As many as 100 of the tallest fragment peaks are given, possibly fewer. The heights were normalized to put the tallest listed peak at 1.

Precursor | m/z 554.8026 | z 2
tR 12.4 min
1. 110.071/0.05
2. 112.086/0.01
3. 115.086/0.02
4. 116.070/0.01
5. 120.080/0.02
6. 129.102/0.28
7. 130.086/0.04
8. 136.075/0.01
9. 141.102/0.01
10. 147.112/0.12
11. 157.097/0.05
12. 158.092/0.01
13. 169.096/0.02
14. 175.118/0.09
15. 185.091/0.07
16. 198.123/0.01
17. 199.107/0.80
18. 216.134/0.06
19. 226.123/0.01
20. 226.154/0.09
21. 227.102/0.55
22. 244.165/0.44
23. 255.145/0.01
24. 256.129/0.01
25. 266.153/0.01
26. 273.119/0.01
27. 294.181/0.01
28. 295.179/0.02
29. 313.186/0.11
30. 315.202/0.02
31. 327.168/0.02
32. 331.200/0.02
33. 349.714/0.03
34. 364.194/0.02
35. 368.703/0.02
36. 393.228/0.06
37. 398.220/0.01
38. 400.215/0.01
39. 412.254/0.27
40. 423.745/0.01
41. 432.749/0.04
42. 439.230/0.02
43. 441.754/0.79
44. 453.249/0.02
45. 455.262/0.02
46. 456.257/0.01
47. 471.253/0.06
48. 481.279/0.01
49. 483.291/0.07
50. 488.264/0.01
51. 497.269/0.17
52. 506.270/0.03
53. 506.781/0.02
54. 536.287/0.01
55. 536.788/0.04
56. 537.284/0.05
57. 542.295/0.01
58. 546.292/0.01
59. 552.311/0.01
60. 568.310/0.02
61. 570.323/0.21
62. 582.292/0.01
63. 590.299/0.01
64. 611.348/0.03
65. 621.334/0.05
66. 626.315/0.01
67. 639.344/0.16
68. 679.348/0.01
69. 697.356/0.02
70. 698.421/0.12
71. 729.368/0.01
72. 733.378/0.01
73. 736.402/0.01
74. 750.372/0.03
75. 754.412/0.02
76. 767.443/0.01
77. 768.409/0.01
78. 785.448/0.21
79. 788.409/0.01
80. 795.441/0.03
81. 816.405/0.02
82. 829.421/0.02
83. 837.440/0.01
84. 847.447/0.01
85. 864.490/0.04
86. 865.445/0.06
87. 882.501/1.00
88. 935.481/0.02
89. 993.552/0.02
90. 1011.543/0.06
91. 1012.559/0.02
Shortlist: {"PEPSKSAPAPK": 0.99}
Formula: C49H81N13O16; Mass error: -1.6 ppm; Matched intensity: 84%; Bond coverage: 10 of 10; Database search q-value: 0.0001; Precursor neutral mass: 1107.591 Da; Order not shown by the fragments: none
Identified fragments:
* 882.501 = y9
* 199.107 = a2
* 441.754 = y9 2+
* 227.102 = b2
* 244.165 = y2
* 129.102 = y1-H2O
* 412.254 = y4
* 785.448 = y8
* 570.323 = y6
* 497.269 = y10-H2O 2+
* 698.421 = y7
* 147.112 = y1
* 313.186 = PSK internal
* 226.154 = y2-H2O
* 185.091 = PS internal
* 483.291 = y5
* 865.445 = b9
* 1011.543 = y10
* 393.228 = y8 2+
* 471.253 = PSKSA internal
* 216.134 = SK internal
* 157.097 = PS-CO internal
* 432.749 = y9-H2O 2+
* 864.490 = y9-H2O
* 130.086 = y1-NH3
* 506.270 = y10 2+
* 349.714 = y7 2+
* 315.202 = y3
* 169.096 = AP internal
* 697.356 = b7
* 568.310 = PSKSAP internal
* 327.168 = SAPA internal
* 767.443 = y8-H2O
* 198.123 = SK-H2O internal
* 546.292 = p-NH3 2+
* 400.215 = PSKS internal
* 552.311 = y6-H2O
* 837.440 = a9
* 626.315 = b6
* 256.129 = SAP internal
* 141.102 = AP-CO internal

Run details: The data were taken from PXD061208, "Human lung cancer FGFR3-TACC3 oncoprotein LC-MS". The sample was prepared from Homo sapiens. Recorded for this sample: strain: A549; material: cell lysate immunoprecipitate; genotype: FGFR3 overexpression; extract: anti-FLAG immunoprecipitation. The protease used was trypsin. Tandem mass spectra were obtained on Orbitrap Exploris 480 by means of HCD fragmentation.